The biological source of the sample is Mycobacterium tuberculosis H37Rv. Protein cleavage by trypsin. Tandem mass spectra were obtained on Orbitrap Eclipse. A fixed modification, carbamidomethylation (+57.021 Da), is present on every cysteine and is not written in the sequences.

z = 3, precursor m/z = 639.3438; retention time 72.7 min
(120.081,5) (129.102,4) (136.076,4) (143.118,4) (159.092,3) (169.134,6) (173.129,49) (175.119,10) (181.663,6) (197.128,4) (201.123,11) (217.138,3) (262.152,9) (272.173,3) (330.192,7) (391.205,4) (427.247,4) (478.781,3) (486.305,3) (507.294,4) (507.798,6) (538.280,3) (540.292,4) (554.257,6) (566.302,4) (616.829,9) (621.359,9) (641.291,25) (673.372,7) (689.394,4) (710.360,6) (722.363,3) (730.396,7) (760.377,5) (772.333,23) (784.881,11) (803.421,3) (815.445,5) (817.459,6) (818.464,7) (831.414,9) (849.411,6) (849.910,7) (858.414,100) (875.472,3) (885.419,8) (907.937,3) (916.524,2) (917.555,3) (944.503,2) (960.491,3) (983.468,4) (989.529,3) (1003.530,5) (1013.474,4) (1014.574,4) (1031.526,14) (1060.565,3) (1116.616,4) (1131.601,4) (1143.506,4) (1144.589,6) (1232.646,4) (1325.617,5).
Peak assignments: y1 (175.119) | y4 (540.292) | y8 (989.529) | y9 (1060.565) | y10 (1131.601) | y10 2+ (566.302) | y11 (1232.646) | y11 2+ (616.829) | y12 2+ (673.372) | y13 2+ (730.396) | y15 2+ (815.445) | b7-NH3 (554.257)
Call: AGGTGLNLTAANHVVHLDR, almost certain
Precursor mass error: +3.7 ppm
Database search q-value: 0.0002
From protein: Probable helicase HelZ (helZ, I6YCF3)
Measured neutral mass: 1915.010 Da
Likely interfering peptide: TVFSRPGSAGALMSYESR [z=3] - b2 (201.123) | y2 (262.152) | y5 (641.291) | y6 (772.333) | y7 (885.419) | b10 (960.491) | y9 (1013.474) | b11 (1031.526) | y13 (1325.617)